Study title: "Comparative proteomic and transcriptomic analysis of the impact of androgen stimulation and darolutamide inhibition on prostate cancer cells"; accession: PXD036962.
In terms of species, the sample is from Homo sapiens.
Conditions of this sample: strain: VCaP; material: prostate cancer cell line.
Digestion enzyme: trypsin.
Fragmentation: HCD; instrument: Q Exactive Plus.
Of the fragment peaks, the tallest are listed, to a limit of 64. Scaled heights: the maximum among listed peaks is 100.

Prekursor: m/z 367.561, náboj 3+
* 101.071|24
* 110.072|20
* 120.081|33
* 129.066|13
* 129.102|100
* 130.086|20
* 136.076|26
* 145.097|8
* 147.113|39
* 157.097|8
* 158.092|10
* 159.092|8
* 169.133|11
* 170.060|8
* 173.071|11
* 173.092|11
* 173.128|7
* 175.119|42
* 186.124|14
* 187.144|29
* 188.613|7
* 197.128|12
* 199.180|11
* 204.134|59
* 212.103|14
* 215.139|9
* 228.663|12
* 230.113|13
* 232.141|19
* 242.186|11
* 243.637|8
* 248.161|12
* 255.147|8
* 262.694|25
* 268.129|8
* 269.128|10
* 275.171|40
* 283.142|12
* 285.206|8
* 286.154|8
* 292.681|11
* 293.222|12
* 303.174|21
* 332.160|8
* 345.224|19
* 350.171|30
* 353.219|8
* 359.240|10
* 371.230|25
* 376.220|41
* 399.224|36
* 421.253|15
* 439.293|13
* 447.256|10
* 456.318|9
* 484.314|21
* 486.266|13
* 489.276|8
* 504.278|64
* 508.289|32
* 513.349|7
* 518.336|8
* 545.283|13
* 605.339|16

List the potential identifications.
LKELIGATAGK
ID confidence: 99%

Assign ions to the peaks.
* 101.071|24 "unknown"
* 110.072|20 "unknown"
* 120.081|33 "unknown"
* 129.066|13 "unknown"
* 129.102|100 "y1-18"
* 130.086|20 "y1-17"
* 136.076|26 "unknown"
* 145.097|8 "unknown"
* 147.113|39 "y1"
* 157.097|8 "unknown"
* 158.092|10 "unknown"
* 159.092|8 "unknown"
* 169.133|11 "unknown"
* 170.060|8 "unknown"
* 173.071|11 "unknown"
* 173.092|11 "unknown"
* 173.128|7 "unknown"
* 175.119|42 "unknown"
* 186.124|14 "y2-18"
* 187.144|29 "unknown"
* 188.613|7 "y4^2"
* 197.128|12 "unknown"
* 199.180|11 "unknown"
* 204.134|59 "y2"
* 212.103|14 "int GAT-18"
* 215.139|9 "unknown"
* 228.663|12 "unknown"
* 230.113|13 "int GAT"
* 232.141|19 "unknown"
* 242.186|11 "b2"
* 243.637|8 "y6-18^2"
* 248.161|12 "unknown"
* 255.147|8 "unknown"
* 262.694|25 "unknown"
* 268.129|8 "unknown"
* 269.128|10 "unknown"
* 275.171|40 "y3"
* 283.142|12 "unknown"
* 285.206|8 "unknown"
* 286.154|8 "unknown"
* 292.681|11 "unknown"
* 293.222|12 "unknown"
* 303.174|21 "unknown"
* 332.160|8 "unknown"
* 345.224|19 "unknown"
* 350.171|30 "unknown"
* 353.219|8 "b3-18"
* 359.240|10 "unknown"
* 371.230|25 "b3"
* 376.220|41 "y4"
* 399.224|36 "unknown"
* 421.253|15 "unknown"
* 439.293|13 "unknown"
* 447.256|10 "y5"
* 456.318|9 "a4"
* 484.314|21 "b4"
* 486.266|13 "y6-18"
* 489.276|8 "unknown"
* 504.278|64 "y6"
* 508.289|32 "unknown"
* 513.349|7 "unknown"
* 518.336|8 "unknown"
* 545.283|13 "unknown"
* 605.339|16 "unknown"

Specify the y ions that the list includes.
y1, y2, y3, y4, y5 and y6.

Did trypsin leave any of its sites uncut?
Missed after K2; count 1.

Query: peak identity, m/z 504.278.
m/z: 504.278 | Ion: y6 | Description: the last 6 residues (GATAGK), charge 1+